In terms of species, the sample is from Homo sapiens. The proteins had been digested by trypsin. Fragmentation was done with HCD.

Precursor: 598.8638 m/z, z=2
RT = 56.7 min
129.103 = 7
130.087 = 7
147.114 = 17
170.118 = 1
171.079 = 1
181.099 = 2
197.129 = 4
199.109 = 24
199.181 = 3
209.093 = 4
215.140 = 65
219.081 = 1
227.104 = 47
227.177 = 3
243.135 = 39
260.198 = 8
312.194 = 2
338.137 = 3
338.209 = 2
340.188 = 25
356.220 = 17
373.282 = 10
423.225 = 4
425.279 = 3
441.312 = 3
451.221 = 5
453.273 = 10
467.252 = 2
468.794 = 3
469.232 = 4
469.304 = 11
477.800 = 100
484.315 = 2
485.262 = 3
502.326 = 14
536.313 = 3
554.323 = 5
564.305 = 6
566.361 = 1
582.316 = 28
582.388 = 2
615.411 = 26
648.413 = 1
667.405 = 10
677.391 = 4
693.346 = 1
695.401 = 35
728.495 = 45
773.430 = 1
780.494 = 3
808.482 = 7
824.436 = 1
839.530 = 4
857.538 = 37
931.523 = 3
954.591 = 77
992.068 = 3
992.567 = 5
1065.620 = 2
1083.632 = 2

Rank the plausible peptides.
IQ[Deamidated]PEILELIK (confidence 99%)

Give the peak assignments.
  129.103 y1-H2O
  130.087 y1-NH3
  147.114 y1
  199.109 Q[Deamidated]P-CO internal
  199.181 IL-CO internal
  215.140 a2
  227.104 Q[Deamidated]P internal
  227.177 IL internal
  243.135 b2
  260.198 y2
  312.194 a3
  338.209 EIL-H2O internal
  340.188 b3
  356.220 EIL internal
  373.282 y3
  451.221 b4-H2O
  453.273 PEIL internal
  468.794 y8-H2O 2+
  469.232 b4
  469.304 ILEL internal
  477.800 y8 2+
  484.315 y4-H2O
  485.262 EILE internal
  502.326 y4
  554.323 a5
  564.305 b5-H2O
  582.316 b5
  615.411 y5
  667.405 a6
  677.391 b6-H2O
  695.401 b6
  728.495 y6
  839.530 y7-H2O
  857.538 y7
  954.591 y8
  1065.620 y9-H2O
  1083.632 y9

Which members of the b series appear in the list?
b2, b3, b4, b5 and b6.

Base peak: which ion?
m/z 477.800 represents y8 2+, namely the last 8 residues (PEILELIK), charge 2+.

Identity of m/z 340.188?
The identity of the m/z 340.188 peak is b3: the first 3 residues (IQP), charge 1+.

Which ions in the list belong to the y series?
y1, y2, y3, y4, y5, y6, y7, y8 and y9.